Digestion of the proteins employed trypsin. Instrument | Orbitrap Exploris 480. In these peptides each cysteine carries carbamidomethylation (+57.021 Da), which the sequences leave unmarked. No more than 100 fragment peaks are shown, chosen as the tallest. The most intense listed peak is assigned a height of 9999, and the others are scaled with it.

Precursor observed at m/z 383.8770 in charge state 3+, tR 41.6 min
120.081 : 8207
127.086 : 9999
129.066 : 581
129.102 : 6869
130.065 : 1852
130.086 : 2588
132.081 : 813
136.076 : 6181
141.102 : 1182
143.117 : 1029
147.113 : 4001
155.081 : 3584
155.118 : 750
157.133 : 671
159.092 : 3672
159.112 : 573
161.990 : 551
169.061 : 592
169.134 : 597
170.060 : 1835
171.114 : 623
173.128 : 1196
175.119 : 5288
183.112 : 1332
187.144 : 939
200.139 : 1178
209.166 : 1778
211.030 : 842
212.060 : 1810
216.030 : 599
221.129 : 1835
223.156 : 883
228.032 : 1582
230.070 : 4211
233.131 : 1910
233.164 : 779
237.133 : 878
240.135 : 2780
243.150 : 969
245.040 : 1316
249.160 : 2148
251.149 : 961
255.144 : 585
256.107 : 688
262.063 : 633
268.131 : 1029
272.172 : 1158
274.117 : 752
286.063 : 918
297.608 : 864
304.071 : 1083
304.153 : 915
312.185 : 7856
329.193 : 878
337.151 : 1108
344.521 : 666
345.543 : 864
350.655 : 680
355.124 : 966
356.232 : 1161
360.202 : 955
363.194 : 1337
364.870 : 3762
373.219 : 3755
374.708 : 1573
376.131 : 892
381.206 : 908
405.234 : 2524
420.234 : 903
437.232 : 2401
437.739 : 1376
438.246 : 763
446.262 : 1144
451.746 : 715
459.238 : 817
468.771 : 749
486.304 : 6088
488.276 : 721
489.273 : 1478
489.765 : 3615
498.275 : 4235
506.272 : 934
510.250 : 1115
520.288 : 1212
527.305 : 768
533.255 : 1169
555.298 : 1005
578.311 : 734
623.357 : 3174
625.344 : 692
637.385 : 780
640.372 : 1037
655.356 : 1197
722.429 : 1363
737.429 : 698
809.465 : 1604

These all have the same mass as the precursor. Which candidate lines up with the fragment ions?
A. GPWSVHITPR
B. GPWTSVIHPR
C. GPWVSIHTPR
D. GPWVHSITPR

A fits best. The matched b and y ions number 11 for A, 6 for B, 9 for C and 8 for D.

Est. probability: 99%
Ions assigned:
175.119	y1+
272.172	y2+
373.219	y3+
486.304	y4+
623.357	y5+
312.185	y5++
722.429	y6+
809.465	y7+
405.234	y7++
498.275	y8++
364.870	y9+++
155.081	b2+
255.144	y2-NH3+
489.273	y8-H2O++
489.765	y8-NH3++
127.086	a2+
159.092	imm W